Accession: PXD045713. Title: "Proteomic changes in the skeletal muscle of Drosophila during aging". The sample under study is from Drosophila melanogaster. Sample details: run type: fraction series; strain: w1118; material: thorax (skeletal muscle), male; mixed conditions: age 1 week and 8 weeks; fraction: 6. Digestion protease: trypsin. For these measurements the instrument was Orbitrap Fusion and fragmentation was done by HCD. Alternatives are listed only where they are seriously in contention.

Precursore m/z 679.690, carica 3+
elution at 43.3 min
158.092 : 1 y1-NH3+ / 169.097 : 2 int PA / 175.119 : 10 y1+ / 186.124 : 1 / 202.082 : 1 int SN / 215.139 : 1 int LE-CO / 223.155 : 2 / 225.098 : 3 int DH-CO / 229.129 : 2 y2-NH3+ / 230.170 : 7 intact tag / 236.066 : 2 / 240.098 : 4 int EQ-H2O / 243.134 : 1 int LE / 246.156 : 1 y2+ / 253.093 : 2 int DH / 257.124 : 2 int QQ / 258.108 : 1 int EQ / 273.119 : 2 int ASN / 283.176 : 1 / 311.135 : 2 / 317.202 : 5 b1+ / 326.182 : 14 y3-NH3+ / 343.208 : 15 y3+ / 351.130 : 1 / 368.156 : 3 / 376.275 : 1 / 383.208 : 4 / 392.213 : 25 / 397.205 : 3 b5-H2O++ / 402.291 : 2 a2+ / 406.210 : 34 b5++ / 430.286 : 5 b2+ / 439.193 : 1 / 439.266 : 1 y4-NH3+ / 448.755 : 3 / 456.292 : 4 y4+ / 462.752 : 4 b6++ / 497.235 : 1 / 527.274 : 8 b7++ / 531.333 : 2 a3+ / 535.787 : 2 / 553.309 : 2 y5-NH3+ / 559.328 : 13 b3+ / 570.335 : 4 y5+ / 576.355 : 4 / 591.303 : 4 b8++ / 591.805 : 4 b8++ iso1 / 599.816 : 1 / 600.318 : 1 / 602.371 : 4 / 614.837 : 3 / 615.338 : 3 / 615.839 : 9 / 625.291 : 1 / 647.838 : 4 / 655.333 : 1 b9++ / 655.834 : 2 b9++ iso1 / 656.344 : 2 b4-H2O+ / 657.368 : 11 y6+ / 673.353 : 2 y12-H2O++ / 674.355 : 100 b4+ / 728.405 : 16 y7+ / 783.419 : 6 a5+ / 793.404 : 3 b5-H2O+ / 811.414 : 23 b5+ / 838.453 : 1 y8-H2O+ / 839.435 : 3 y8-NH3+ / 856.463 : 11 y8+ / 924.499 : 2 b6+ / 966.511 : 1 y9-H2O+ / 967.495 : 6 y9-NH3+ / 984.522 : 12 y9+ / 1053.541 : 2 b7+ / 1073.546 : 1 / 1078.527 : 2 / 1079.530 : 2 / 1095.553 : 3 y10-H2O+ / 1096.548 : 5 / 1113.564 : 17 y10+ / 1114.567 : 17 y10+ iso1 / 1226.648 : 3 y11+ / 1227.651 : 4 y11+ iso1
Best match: (+229.16)-SLEDHIEQQASNIPAR
ID confidence: secure, 99%
Chemical formula: C83[13C]4H142N25[15N]O30
Calculated mass: 2036.0490 Da
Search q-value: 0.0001